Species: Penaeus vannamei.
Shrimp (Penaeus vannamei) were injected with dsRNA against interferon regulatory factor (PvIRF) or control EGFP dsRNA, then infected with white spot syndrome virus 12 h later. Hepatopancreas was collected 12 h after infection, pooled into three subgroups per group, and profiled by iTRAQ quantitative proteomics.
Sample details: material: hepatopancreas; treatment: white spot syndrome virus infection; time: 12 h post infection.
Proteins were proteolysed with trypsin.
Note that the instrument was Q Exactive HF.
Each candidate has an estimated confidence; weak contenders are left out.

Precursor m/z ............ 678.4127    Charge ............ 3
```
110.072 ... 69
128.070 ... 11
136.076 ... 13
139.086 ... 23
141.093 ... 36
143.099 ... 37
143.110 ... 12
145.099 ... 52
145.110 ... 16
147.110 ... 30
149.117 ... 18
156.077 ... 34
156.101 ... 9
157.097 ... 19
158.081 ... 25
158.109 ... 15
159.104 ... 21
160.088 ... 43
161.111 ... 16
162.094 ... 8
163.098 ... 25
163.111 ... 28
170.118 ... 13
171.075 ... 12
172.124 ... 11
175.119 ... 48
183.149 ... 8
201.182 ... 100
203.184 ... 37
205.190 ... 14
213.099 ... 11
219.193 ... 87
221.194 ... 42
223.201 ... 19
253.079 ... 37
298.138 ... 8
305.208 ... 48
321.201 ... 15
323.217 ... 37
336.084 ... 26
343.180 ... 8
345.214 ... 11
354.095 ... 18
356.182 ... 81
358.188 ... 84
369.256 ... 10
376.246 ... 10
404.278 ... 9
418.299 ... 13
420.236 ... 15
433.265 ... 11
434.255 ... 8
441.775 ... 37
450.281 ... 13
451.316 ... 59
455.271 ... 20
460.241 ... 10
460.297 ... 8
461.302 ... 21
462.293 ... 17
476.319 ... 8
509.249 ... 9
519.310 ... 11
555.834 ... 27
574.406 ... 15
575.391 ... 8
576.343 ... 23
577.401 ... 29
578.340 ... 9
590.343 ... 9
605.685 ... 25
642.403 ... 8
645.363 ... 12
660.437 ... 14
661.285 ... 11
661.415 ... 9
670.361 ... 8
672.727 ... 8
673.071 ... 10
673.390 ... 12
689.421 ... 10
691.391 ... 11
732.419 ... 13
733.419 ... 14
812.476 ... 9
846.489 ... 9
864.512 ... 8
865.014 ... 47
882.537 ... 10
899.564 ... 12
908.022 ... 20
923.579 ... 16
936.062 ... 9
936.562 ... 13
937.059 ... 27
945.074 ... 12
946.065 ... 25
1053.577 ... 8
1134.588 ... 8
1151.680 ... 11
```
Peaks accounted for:
175.119	y(1)
369.256	b(1)++
433.265	y(4)-NH3++
441.775	y(4)++
462.293	b(3)++
555.834	y(6)++
576.343	b(5)++
672.727	precursor-NH3+++
882.537	y(4)
923.579	b(3)
1151.680	b(5)
Best candidate: [iTRAQ8plex]-K[iTRAQ8plex]ADIDQFK[iTRAQ8plex]R (0.75)
Observed mass: 2032.216 Da